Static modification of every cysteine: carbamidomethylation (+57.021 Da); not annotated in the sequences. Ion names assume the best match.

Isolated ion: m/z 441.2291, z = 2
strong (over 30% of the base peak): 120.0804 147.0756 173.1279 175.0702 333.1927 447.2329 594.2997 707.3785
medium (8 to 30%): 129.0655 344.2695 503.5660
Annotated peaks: {"120.0804": "F immonium", "147.0756": "a2+", "175.0702": "b2+", "333.1927": "y2+", "447.2329": "y3+", "594.2997": "y4+", "707.3785": "y5+"}
Likeliest peptide: SSIFNWK
Match confidence: very high, 99%
Alternative assignments: none found
Modifications: none
Theoretical neutral mass: 880.4443 Da
Error: -0.7 ppm
Matched intensity: 77%
Bond coverage: 4 of 6
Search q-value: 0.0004
From protein: Thioredoxin domain-containing protein (sco-1, Q17557)
Organism: Caenorhabditis elegans
Measured neutral mass: 880.444 Da

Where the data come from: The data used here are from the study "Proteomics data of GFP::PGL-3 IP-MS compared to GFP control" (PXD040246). Origin (species): Caenorhabditis elegans. Conditions of this sample: material: embryos; treatment: heat stress (26 °C); extract: GFP-Trap immunoprecipitation. The peptides result from digestion with trypsin. MS instrument: Orbitrap Exploris 480 | fragmentation: HCD.